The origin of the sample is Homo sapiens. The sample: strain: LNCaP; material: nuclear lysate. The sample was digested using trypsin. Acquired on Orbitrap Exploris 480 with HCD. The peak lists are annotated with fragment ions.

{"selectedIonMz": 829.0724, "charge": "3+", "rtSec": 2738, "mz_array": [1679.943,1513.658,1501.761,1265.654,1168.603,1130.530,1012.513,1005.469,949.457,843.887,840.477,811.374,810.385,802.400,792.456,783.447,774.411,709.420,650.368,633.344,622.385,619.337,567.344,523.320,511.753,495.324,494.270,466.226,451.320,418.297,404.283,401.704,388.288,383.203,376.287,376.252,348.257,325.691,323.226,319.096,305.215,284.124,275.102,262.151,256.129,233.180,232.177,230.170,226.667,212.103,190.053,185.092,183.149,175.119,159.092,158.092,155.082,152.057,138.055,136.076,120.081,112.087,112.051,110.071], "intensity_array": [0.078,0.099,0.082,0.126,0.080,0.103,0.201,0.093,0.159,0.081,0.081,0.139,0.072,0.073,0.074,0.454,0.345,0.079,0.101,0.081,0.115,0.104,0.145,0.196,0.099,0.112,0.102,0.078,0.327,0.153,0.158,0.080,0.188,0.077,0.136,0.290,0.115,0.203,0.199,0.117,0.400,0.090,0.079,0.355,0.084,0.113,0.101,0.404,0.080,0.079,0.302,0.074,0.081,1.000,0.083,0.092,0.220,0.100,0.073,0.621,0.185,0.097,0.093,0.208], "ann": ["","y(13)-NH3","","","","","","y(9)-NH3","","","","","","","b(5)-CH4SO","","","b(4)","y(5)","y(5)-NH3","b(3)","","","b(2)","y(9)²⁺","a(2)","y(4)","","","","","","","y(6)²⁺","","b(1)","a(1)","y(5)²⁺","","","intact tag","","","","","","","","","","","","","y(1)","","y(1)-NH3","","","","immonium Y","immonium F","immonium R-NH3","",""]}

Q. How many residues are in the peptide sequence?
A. Peptide length = 19 residues.

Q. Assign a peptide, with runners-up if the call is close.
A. [TMTpro]-AFVSM[Oxidation]VYSEEGAEDRTFAR (confident)